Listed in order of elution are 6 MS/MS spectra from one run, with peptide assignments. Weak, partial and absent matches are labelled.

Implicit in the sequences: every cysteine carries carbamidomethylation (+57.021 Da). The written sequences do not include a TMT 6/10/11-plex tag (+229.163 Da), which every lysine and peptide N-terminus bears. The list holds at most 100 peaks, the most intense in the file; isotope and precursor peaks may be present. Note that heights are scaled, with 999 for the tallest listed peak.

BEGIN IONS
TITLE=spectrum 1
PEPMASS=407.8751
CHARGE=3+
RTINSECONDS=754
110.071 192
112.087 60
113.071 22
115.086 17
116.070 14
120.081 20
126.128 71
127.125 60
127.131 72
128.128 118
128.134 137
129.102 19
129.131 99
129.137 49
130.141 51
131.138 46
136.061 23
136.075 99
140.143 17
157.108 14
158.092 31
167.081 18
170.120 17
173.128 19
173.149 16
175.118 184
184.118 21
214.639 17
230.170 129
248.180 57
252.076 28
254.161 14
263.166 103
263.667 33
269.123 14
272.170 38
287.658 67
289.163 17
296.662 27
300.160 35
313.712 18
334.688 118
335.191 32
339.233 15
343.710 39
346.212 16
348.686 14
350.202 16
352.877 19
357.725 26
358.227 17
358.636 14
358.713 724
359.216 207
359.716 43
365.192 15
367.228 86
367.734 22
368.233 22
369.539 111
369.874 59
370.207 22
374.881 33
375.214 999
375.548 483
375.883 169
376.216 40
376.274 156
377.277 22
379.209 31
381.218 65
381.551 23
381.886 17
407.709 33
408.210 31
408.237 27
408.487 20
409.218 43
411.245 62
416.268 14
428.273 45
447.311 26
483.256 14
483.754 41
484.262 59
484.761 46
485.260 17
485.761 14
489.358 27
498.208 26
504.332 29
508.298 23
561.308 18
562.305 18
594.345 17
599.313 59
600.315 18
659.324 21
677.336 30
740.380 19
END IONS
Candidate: HYS[+79.9663]PPRR - 0.80
Fragment annotation: 110.071 = imm. H; 112.087 = imm. R-NH3; 126.128 = reporter ion; 127.125 = reporter ion; 127.131 = reporter ion; 128.128 = reporter ion; 128.134 = reporter ion; 129.131 = reporter ion; 129.137 = reporter ion; 130.141 = reporter ion; 131.138 = reporter ion; 136.075 = imm. Y; 157.108 = y1-H2O; 158.092 = y1-NH3; 175.118 = y1; 184.118 = b1²⁺; 214.639 = y3²⁺; 230.170 = intact tag; 254.161 = internal-PR; 263.166 = y4²⁺; 263.667 = y4²⁺+i; 300.160 = b3-H3PO4²⁺; 339.233 = a1; 348.686 = b4-H3PO4²⁺; 367.228 = b1; 368.233 = b1+i; 375.214 = precursor-H3PO4³⁺; 375.548 = precursor-H3PO4³⁺+i; 375.883 = precursor-H3PO4³⁺+2i; 376.216 = precursor-H3PO4³⁺+3i; 379.209 = y6-H3PO4²⁺; 411.245 = y3-NH3; 428.273 = y3; 508.298 = y4-NH3; 594.345 = y5-H3PO4; 599.313 = b3-H3PO4; 600.315 = b3-H3PO4+i

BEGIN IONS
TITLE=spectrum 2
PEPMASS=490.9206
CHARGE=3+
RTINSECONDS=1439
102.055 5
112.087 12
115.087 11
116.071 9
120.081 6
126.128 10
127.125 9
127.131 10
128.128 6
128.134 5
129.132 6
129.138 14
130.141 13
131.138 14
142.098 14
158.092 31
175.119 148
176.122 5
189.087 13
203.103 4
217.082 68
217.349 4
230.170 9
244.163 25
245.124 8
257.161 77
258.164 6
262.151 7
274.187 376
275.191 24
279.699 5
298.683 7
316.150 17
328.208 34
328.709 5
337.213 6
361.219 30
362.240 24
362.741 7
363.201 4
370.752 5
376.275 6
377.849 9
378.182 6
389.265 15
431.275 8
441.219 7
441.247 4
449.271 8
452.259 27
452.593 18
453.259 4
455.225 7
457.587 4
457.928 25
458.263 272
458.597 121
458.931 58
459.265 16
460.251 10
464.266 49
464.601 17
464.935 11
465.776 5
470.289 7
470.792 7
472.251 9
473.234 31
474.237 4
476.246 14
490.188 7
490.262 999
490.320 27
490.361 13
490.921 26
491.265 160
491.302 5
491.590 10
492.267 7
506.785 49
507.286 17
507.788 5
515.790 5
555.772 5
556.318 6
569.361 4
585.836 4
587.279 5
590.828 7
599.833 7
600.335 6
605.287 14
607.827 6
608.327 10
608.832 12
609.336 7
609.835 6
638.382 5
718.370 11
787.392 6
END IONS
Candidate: TRVS[+79.9663]LEDVSR - 0.99
Modified residues: phosphorylation on S4 | Theoretical neutral mass: 1469.7442 Da | Bonds covered: 7 of 9 | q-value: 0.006 | Source protein: Transient receptor potential cation channel subfamily M member 7 isoform X1 (trpm7, A0AC58HSD6)
Fragment annotation: 102.055 = imm. E; 112.087 = imm. R-NH3; 126.128 = reporter ion; 127.125 = reporter ion; 127.131 = reporter ion; 128.128 = reporter ion; 128.134 = reporter ion; 129.132 = reporter ion; 129.138 = reporter ion; 130.141 = reporter ion; 131.138 = reporter ion; 158.092 = y1-NH3; 175.119 = y1; 176.122 = y1+i; 230.170 = intact tag; 244.163 = b2²⁺; 245.124 = y2-NH3; 262.151 = y2; 328.208 = b4-H3PO4²⁺; 328.709 = b4-H3PO4²⁺+i; 361.219 = y3; 449.271 = b6-H3PO4²⁺; 458.263 = precursor-H3PO4³⁺; 458.597 = precursor-H3PO4³⁺+i; 458.931 = precursor-H3PO4³⁺+2i; 459.265 = precursor-H3PO4³⁺+3i; 470.289 = b2-NH3; 476.246 = y4; 490.921 = precursor³⁺; 506.785 = b7-H3PO4²⁺; 507.286 = b7-H3PO4²⁺+i; 507.788 = b7-H3PO4²⁺+2i; 555.772 = b7²⁺; 556.318 = b8-H3PO4²⁺; 569.361 = b3-NH3; 587.279 = y5-H2O; 599.833 = b9-H3PO4²⁺; 600.335 = b9-H3PO4²⁺+i; 605.287 = y5; 718.370 = y6; 787.392 = y7-H3PO4

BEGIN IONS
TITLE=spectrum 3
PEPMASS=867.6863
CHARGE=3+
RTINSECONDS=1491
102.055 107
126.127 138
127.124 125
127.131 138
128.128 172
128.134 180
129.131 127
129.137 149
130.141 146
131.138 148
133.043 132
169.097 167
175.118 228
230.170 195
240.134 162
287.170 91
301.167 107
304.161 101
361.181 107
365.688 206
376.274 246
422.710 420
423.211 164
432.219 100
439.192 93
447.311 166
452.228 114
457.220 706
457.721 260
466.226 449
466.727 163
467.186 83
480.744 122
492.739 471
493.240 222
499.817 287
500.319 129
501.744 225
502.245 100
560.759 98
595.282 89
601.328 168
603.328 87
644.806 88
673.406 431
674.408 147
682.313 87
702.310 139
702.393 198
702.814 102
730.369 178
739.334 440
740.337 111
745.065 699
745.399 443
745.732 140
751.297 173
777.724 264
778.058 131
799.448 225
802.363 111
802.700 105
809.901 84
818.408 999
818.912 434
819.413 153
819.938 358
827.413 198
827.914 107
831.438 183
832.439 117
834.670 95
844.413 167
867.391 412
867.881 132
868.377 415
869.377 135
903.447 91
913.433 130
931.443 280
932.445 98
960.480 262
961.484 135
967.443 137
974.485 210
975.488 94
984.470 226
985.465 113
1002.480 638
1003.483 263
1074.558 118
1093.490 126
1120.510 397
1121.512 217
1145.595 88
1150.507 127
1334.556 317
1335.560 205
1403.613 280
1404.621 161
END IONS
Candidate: FSHENSAPS[+79.9663]SGGS[+79.9663]VEGSYAGER - 0.95
Modified residues: phosphorylation on S9 and phosphorylation on S13 | Theoretical neutral mass: 2600.0421 Da | Bonds covered: 13 of 21 | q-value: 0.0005 | Source protein: Pyridoxal-dependent decarboxylase domain-containing protein 1 (pdxdc1, Q66HY8)
Fragment annotation: 102.055 = imm. E; 126.127 = reporter ion; 127.124 = reporter ion; 127.131 = reporter ion; 128.128 = reporter ion; 128.134 = reporter ion; 129.131 = reporter ion; 129.137 = reporter ion; 130.141 = reporter ion; 131.138 = reporter ion; 175.118 = y1; 230.170 = intact tag; 301.167 = b3²⁺; 304.161 = y2; 361.181 = y3; 365.688 = b4²⁺; 422.710 = b5²⁺; 423.211 = b5²⁺+i; 432.219 = y4; 457.220 = b6-H2O²⁺; 457.721 = b6-H2O²⁺+i; 466.226 = b6²⁺; 466.727 = b6²⁺+i; 492.739 = b7-H2O²⁺; 493.240 = b7-H2O²⁺+i; 501.744 = b7²⁺; 502.245 = b7²⁺+i; 595.282 = y5; 601.328 = b3; 682.313 = y6; 730.369 = b4; 739.334 = y7; 740.337 = y7+i; 751.297 = y15-H3PO4²⁺; 844.413 = b5; 903.447 = a6; 913.433 = b6-H2O; 931.443 = b6; 932.445 = b6+i; 967.443 = y9; 974.485 = a7; 975.488 = a7+i; 984.470 = b7-H2O; 1002.480 = b7; 1003.483 = b7+i; 1093.490 = y11-H3PO4; 1150.507 = y12-H3PO4

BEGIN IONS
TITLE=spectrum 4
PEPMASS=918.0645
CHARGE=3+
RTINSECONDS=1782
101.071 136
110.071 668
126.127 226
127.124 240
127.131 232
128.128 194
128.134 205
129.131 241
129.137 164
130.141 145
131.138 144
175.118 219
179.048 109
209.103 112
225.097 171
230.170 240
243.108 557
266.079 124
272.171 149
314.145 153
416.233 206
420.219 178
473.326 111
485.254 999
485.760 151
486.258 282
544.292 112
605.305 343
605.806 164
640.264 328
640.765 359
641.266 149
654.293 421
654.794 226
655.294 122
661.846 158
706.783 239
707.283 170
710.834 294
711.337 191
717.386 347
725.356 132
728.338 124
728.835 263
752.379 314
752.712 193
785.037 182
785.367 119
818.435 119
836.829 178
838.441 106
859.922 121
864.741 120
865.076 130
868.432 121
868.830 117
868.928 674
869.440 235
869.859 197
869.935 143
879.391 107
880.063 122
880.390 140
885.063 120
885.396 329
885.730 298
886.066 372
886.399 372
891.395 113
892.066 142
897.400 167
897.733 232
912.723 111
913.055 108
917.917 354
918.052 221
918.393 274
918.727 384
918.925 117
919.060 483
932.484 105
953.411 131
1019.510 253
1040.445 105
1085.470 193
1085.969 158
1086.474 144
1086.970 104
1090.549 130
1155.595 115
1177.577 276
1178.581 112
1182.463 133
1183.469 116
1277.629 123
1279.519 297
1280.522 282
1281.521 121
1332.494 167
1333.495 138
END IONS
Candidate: ADS[+79.9663]PRDLQDIPEESECGTEAHS - 0.90
Modified residues: phosphorylation on S3 | Theoretical neutral mass: 2751.1534 Da | Bonds covered: 6 of 21 | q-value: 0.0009 | Source protein: Rho guanine nucleotide exchange factor 2 isoform X1 (arhgef2b, A0A8M9PUS2)
Fragment annotation: 101.071 = imm. Q; 110.071 = imm. H; 126.127 = reporter ion; 127.124 = reporter ion; 127.131 = reporter ion; 128.128 = reporter ion; 128.134 = reporter ion; 129.131 = reporter ion; 129.137 = reporter ion; 130.141 = reporter ion; 131.138 = reporter ion; 225.097 = y2-H2O; 230.170 = intact tag; 243.108 = y2; 314.145 = y3; 416.233 = b2; 485.254 = b3-H3PO4; 486.258 = b3-H3PO4+i; 605.305 = b9-H3PO4²⁺; 605.806 = b9-H3PO4²⁺+i; 654.293 = b9²⁺; 654.794 = b9²⁺+i; 655.294 = b9²⁺+2i; 661.846 = b10-H3PO4²⁺; 710.834 = b10²⁺; 711.337 = b10²⁺+i; 725.356 = internal-PRDLQD; 879.391 = b13-H2O²⁺; 885.396 = precursor-H3PO4³⁺; 885.730 = precursor-H3PO4³⁺+i; 886.066 = precursor-H3PO4³⁺+2i; 886.399 = precursor-H3PO4³⁺+3i; 918.052 = precursor³⁺; 918.393 = precursor³⁺+i; 918.727 = precursor³⁺+2i; 919.060 = precursor³⁺+3i; 1085.470 = y19²⁺; 1085.969 = y19²⁺+i; 1086.474 = y19²⁺+2i; 1086.970 = y19²⁺+3i; 1332.494 = y12; 1333.495 = y12+i

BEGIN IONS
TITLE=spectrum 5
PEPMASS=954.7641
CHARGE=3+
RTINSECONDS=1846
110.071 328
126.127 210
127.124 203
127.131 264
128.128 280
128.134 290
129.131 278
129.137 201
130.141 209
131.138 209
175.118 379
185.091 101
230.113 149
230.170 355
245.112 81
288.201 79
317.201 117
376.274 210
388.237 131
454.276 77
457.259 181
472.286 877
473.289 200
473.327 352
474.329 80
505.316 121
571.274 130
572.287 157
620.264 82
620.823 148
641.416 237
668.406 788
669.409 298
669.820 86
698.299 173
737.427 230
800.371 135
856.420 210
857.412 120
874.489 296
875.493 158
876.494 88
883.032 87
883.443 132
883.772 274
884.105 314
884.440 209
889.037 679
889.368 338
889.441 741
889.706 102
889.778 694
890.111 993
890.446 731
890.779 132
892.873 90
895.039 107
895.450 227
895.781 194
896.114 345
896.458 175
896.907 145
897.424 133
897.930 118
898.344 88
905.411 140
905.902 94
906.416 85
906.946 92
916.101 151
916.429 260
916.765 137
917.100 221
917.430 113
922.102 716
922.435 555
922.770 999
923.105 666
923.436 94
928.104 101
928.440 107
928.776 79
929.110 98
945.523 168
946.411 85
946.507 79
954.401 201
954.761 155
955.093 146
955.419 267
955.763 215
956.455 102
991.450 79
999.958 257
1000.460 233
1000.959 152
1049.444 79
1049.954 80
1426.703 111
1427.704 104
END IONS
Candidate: SAS[+79.9663]DNNLNNVADASHAHS[+79.9663]PVPSLR - 0.99
Modified residues: phosphorylation on S3 and phosphorylation on S18 | Theoretical neutral mass: 2861.2698 Da | Bonds covered: 8 of 23 | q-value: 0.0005 | Source protein: SH3 and multiple ankyrin repeat domains protein 3 isoform X1 (shank3a, A0AC58HWG2)
Fragment annotation: 110.071 = imm. H; 126.127 = reporter ion; 127.124 = reporter ion; 127.131 = reporter ion; 128.128 = reporter ion; 128.134 = reporter ion; 129.131 = reporter ion; 129.137 = reporter ion; 130.141 = reporter ion; 131.138 = reporter ion; 175.118 = y1; 185.091 = internal-PS; 230.170 = intact tag; 288.201 = y2; 317.201 = b1; 388.237 = b2; 454.276 = y4-H2O; 457.259 = b3-H3PO4; 472.286 = y4; 473.289 = y4+i; 572.287 = b4-H3PO4; 620.823 = y12-H3PO4²⁺; 668.406 = y6; 669.409 = y6+i; 669.820 = y12²⁺; 737.427 = y7-H3PO4; 800.371 = b6-H3PO4; 874.489 = y8-H3PO4; 875.493 = y8-H3PO4+i; 876.494 = y8-H3PO4+2i; 898.344 = b6; 922.102 = precursor-H3PO4³⁺; 922.435 = precursor-H3PO4³⁺+i; 922.770 = precursor-H3PO4³⁺+2i; 923.105 = precursor-H3PO4³⁺+3i; 945.523 = y9-H3PO4; 954.761 = precursor³⁺; 955.093 = precursor³⁺+i; 955.419 = precursor³⁺+2i; 1426.703 = y14-H3PO4; 1427.704 = y14-H3PO4+i

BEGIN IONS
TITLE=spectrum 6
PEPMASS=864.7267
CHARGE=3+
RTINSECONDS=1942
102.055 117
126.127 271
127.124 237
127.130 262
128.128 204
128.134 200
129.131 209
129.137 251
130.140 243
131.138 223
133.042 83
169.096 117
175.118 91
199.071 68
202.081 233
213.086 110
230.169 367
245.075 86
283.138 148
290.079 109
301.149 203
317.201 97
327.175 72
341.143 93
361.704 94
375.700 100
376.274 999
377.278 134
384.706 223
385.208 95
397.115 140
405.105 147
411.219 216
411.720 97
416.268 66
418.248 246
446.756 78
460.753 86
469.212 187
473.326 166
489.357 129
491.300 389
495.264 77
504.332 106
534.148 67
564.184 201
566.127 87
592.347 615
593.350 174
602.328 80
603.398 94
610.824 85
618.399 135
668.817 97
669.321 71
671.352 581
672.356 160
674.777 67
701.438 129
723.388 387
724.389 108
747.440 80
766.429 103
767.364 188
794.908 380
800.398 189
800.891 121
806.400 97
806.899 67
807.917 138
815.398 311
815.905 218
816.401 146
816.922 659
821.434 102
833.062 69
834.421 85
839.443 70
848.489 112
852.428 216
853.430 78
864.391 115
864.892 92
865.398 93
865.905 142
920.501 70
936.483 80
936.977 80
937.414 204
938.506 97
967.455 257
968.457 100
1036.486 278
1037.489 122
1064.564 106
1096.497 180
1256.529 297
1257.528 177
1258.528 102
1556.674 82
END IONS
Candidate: STPSS[+79.9663]PAVSNVCEDEMTDK - 0.95
Modified residues: phosphorylation on S5 | Theoretical neutral mass: 2591.1538 Da | Bonds covered: 13 of 18 | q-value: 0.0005 | Source protein: Zcchc8 protein (zcchc8, A4IFX9)
Fragment annotation: 102.055 = imm. E; 126.127 = reporter ion; 127.124 = reporter ion; 127.130 = reporter ion; 128.128 = reporter ion; 128.134 = reporter ion; 129.131 = reporter ion; 129.137 = reporter ion; 130.140 = reporter ion; 131.138 = reporter ion; 133.042 = imm. C(cam); 230.169 = intact tag; 283.138 = internal-VSN-H2O; 301.149 = internal-VSN; 317.201 = b1; 376.274 = y1; 377.278 = y1+i; 405.105 = internal-CED; 418.248 = b2; 491.300 = y2; 534.148 = internal-CEDE; 592.347 = y3; 593.350 = y3+i; 602.328 = b4; 671.352 = b5-H3PO4; 672.356 = b5-H3PO4+i; 723.388 = y4; 724.389 = y4+i; 834.421 = y5-H2O; 839.443 = b7-H3PO4; 852.428 = y5; 853.430 = y5+i; 937.414 = b7; 938.506 = b8-H3PO4; 967.455 = y6; 968.457 = y6+i; 1036.486 = b8; 1037.489 = b8+i; 1096.497 = y7; 1256.529 = y8; 1257.528 = y8+i; 1258.528 = y8+2i; 1556.674 = y11

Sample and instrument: The sample was sourced from Danio rerio. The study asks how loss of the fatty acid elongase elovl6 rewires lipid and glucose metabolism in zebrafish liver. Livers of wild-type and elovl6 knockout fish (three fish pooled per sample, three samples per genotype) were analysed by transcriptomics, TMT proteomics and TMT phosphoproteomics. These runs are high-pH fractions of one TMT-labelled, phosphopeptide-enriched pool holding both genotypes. Experimental condition: material: liver; extract: IMAC phosphopeptide enrichment; tmt mix: wild type and elovl6 knockout livers. The enzyme used for digestion was trypsin. For these measurements the instrument was Q Exactive Plus and fragmentation was done by HCD.